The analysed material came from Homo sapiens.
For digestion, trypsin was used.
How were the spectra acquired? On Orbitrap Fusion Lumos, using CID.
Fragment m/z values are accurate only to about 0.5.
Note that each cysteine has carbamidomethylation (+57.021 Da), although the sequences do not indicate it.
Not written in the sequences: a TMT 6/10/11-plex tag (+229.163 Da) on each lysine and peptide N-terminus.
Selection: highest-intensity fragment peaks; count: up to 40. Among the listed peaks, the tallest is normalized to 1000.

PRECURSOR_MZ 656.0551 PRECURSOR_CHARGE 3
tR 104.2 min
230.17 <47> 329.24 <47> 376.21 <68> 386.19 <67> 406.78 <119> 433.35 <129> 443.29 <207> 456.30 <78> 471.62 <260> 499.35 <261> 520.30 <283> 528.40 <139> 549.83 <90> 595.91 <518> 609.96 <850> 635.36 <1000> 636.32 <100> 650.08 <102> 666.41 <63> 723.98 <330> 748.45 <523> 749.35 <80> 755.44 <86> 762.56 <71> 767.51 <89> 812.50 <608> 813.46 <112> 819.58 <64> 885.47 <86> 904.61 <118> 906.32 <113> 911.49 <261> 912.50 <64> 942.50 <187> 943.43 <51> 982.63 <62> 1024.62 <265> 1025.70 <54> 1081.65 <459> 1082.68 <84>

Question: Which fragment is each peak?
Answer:
mz,ion
329.24,b1
376.21,y1
406.78,b6^2
433.35,y2
443.29,b2
456.30,b7^2
471.62,y7^2
520.30,y3
528.40,y8^2
609.96,b10^2
635.36,y4
636.32,y4 iso1
650.08,prec-H2O^3
666.41,b11^2
723.98,b12^2
748.45,y5
749.35,y5 iso1
755.44,b5
762.56,y13^2
767.51,b13^2
812.50,b6
813.46,b6 iso1
819.58,y14^2
885.47,y6
911.49,b7
912.50,b7 iso1
942.50,y7
943.43,y7 iso1
1024.62,b8
1025.70,b8 iso1
1081.65,b9
1082.68,b9 iso1

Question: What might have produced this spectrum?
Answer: VNVNVGVLGHIDSGK
Confidence: almost certain, 99%
Other candidates: nothing close

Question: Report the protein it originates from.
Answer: Selenocysteine-specific elongation factor (EEFSEC, P57772), residues 6 to 20.

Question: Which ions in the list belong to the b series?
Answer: b1, b2, b5, b6, b7, b8, b9, b10, b11, b12 and b13.

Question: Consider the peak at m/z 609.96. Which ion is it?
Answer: You are looking at b10^2 at m/z 609.96, which corresponds to the first 10 residues (VNVNVGVLGH), charge 2+.